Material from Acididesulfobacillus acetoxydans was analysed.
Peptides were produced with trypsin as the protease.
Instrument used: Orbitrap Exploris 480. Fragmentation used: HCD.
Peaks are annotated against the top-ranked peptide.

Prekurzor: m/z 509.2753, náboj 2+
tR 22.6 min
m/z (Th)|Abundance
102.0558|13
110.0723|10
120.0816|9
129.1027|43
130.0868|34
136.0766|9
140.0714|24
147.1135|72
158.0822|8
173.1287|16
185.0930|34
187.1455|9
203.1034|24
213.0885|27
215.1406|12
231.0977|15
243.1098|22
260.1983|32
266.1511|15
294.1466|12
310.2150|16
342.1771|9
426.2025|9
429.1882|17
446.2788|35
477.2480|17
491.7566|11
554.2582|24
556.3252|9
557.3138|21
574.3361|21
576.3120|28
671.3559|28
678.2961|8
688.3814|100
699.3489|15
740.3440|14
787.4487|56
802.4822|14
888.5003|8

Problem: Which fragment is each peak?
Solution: 147.1135 is y1 +K, 260.1983 is y2 +L, 446.2788 is y3 +W, 574.3361 is y4 +Q, 688.3814 is y5 +N, 787.4487 is y6 +V, 888.5003 is y7 +T, 231.0977 is b2 +ET, 129.1027 is y1-18, 130.0868 is y1-17, 556.3252 is y4-18, 557.3138 is y4-17, 671.3559 is y5-17, 213.0885 is b2-18, 426.2025 is b4-18, 554.2582 is b5-18, 740.3440 is b6-18, 102.0558 is a1, 203.1034 is a2, 243.1098 is internal-NQ, 342.1771 is internal-VNQ, 429.1882 is internal-NQW

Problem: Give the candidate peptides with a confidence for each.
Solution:
- ETVNQWLK: 99%